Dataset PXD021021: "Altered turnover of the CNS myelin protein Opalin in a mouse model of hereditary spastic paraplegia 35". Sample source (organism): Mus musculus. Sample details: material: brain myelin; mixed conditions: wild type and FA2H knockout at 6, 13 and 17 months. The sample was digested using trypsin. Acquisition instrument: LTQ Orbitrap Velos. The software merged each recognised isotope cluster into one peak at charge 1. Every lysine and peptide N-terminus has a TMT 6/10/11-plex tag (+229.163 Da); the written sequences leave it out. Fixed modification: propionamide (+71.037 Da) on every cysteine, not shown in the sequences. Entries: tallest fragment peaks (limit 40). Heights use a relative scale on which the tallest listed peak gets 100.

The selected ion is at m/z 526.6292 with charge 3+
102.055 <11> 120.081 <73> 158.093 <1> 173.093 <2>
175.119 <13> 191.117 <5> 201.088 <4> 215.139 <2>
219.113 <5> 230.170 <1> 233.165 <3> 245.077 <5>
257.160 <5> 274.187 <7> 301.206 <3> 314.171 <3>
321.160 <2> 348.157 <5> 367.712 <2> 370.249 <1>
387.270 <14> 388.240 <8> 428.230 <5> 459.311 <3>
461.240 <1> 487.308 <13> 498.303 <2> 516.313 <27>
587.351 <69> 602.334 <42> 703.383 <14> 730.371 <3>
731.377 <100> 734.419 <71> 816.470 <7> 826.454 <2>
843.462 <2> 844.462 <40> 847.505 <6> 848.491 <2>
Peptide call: ASVDELFAEIVR [0.99]
Chemical formula: C68[13C]4H117N16[15N]O22 | Bonds covered: 11 of 11 | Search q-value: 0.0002 | Protein match: Ras-related protein Rap-2b (Rap2b, P61226) | Location: 151-162 | Observed mass: 1576.866 Da
Fragment assignments: 102.055 imm(E) | 120.081 imm(F) | 158.093 y1-17 | 173.093 int(AE-28) | 175.119 y1 | 191.117 int(FA-28) | 201.088 int(AE) | 219.113 int(FA) | 230.170 cleaved tag | 245.077 int(DE) | 257.160 y2-17 | 274.187 y2 | 301.206 b1 | 314.171 int(AEI) | 348.157 int(FAE) | 367.712 y6^2 | 370.249 y3-17 | 387.270 y3 | 388.240 b2 | 459.311 a3 | 461.240 int(ELFA) | 487.308 b3 | 498.303 y4-18 | 516.313 y4 | 587.351 y5 | 602.334 b4 | 703.383 a5 | 731.377 b5 | 734.419 y6 | 816.470 a6 | 826.454 b6-18 | 844.462 b6 | 847.505 y7